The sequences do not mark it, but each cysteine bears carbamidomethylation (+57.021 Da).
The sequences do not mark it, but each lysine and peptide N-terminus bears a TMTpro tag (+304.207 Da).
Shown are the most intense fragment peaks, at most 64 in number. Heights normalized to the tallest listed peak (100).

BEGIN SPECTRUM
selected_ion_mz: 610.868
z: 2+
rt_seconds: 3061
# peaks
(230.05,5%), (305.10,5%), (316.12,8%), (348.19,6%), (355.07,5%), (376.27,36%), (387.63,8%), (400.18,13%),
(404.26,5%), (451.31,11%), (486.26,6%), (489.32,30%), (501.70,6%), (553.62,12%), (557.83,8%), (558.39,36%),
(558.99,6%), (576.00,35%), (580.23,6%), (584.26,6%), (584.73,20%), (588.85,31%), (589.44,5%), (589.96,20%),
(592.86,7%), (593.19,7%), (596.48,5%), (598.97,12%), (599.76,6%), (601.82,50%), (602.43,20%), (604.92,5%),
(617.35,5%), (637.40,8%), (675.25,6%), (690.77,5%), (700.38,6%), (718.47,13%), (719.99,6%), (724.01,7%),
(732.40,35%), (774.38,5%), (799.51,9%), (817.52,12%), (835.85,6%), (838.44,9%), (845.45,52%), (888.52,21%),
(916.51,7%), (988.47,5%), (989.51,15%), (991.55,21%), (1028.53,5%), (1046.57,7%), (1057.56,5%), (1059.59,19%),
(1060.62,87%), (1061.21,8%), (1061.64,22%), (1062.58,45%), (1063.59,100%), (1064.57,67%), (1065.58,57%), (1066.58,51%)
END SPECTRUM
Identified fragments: y3-NH3+ (316.12) | a1+ (348.19) | b1+ (376.27) | y4+ (404.26) | y5-NH3+ (486.26) | b2+ (489.32) | a4+ (589.44) | p-H2O++ (601.82) | b4+ (617.35) | b5-H2O+ (700.38) | b5+ (718.47) | y8+ (732.40) | b6-H2O+ (799.51) | b6+ (817.52) | y9+ (845.45) | b7+ (888.52) | b8+ (989.51) | b9-H2O+ (1028.53) | b9+ (1046.57)
Best candidate: ALGATVATGR
Confidence: 99%
Formula: C46[13C]7H94N14[15N]2O16; Theoretical neutral mass: 1219.7209 Da; Bond coverage: 8 of 9; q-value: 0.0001; Protein match: D-aminoacyl-tRNA deacylase (dtd, A0A291QAH4); Protein positions: 111-120; Species: Streptomyces formicae; Stretches of unproven order: G3-A4

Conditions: Taxon: Streptomyces formicae. Experimental condition: material: whole-cell biomass; medium: SFM agar; time: 5 days growth. The proteins underwent trypsin digestion. Precursors were fragmented using CID; instrument: Orbitrap Eclipse. Fragments were measured at unit resolution, so match them within 0.5 m/z.